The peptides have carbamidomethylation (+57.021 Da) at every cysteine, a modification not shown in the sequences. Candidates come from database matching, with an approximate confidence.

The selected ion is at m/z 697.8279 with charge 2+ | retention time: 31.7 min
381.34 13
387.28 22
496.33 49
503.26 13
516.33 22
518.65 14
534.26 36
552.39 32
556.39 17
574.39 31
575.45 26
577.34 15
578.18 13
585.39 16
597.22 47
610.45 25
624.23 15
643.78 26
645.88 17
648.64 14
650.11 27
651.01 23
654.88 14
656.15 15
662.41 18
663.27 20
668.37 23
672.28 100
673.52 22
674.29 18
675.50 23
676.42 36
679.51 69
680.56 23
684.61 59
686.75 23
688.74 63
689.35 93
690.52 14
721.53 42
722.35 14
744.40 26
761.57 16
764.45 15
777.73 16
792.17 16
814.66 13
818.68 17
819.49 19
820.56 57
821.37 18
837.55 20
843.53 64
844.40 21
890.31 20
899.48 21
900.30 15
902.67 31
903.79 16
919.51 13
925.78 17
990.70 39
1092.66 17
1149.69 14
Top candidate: SSETFFVTDFSK - firm
Elemental formula: C64H91N13O22
Calculated mass: 1393.6402 Da
Precursor error: +0.8 ppm
Explained intensity: 25%
Bond coverage: 5 of 11
Species: Eubacterium limosum
Measured neutral mass: 1393.641 Da
Residues whose order the peaks leave open: S1-T4, F6-V7, F10-K12
Peak identities:
843.53	y7
688.74	parent-H2O++
496.33	y4
597.22	y5
990.70	y8
534.26	b5-H2O
552.39	b5
387.28	b4-H2O
899.48	b8
844.40	y7 isotope
900.30	b8 isotope
381.34	y3

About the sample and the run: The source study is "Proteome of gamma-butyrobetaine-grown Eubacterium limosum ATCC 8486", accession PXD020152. Source organism: Eubacterium limosum. Conditions of this sample: strain: ATCC 8486; genome: CP019962.1; material: cells; treatment: gamma-butyrobetaine as growth substrate; dose: 50 mM; medium: defined anaerobic low salt medium. The sample was digested using trypsin. Which instrument? Orbitrap Fusion. Fragment masses are of low resolution, good to about 0.5 m/z.